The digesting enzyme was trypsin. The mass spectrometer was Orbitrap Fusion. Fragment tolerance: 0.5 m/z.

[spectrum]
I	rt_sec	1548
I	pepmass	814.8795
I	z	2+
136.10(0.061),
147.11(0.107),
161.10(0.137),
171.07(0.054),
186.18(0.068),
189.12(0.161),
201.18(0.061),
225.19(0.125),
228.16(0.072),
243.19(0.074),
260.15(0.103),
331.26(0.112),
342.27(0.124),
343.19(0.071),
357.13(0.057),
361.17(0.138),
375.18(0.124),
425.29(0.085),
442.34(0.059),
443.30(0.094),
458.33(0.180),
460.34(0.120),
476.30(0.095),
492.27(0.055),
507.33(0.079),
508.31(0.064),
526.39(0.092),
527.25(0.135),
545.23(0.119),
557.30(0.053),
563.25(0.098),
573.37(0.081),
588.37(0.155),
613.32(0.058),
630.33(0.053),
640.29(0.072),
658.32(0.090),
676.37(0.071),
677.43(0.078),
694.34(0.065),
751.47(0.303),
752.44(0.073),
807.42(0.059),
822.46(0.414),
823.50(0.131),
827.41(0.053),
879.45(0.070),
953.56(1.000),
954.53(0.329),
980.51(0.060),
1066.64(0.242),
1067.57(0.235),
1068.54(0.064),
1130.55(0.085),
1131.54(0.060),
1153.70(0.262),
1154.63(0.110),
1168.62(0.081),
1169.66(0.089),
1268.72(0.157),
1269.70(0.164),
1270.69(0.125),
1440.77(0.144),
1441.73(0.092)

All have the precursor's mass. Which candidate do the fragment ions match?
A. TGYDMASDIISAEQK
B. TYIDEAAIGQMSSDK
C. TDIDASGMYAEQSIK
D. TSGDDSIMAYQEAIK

Answer: D (TSGDDSIMAYQEAIK).

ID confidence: confident
Assigned peaks: 136.10 -> Y immonium, 147.11 -> y1, 161.10 -> a2, 171.07 -> b2-H2O, 189.12 -> b2, 228.16 -> b3-H2O, 243.19 -> y2-NH3, 260.15 -> y2, 331.26 -> y3, 361.17 -> b4, 442.34 -> y4-H2O, 443.30 -> y4-NH3, 458.33 -> b5-H2O, 460.34 -> y4, 476.30 -> b5, 545.23 -> b6-H2O, 563.25 -> b6, 588.37 -> y5, 658.32 -> b7-H2O, 676.37 -> b7, 751.47 -> y6, 752.44 -> y6 M+1, 807.42 -> b8, 822.46 -> y7, 823.50 -> y7 M+1, 953.56 -> y8, 954.53 -> y8 M+1, 1066.64 -> y9, 1153.70 -> y10, 1154.63 -> y10 M+1, 1169.66 -> b11, 1268.72 -> y11, 1440.77 -> y13, 1441.73 -> y13 M+1